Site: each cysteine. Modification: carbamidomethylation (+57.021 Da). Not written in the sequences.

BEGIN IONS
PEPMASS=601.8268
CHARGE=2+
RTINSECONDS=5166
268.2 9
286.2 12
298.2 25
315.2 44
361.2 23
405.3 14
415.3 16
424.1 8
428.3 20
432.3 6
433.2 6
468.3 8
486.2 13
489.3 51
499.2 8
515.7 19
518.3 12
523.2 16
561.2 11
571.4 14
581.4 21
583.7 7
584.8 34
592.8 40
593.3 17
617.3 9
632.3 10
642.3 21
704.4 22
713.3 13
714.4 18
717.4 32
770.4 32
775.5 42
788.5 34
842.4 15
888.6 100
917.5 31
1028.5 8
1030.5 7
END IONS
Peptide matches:
1) WQLASVETIR: very strong
Modified residues: none | Monoisotopic mass: 1201.6455 Da | Intensity explained: 39% | Cleavages seen: 6 of 9 | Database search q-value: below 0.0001 | Protein match: Calmodulin-lysine N-methyltransferase (AB1Y20_019647, A0AB34JSX0) | Taxon: Prymnesium parvum | Stretches of unproven order: W1-Q2, E7-I9
Peaks accounted for: 298.2: b2-NH3 | 315.2: b2 | 428.3: b3 | 499.2: b4 | 518.3: y4 | 592.8: prec-H2O^2 | 617.3: y5 | 704.4: y6 | 775.5: y7 | 888.6: y8 | 1028.5: b9

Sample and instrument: Biological source: Prymnesium parvum. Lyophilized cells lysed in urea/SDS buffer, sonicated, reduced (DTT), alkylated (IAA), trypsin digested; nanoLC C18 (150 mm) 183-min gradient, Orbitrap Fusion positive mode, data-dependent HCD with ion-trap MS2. Sample details: strain: 12B1; material: lyophilized cell pellet; extract: tryptic peptides (urea/SDS lysate). Cleavage enzyme: trypsin. Instrument = Orbitrap Fusion; fragmentation = CID. Fragments were measured at unit resolution, so match them within 0.5 m/z.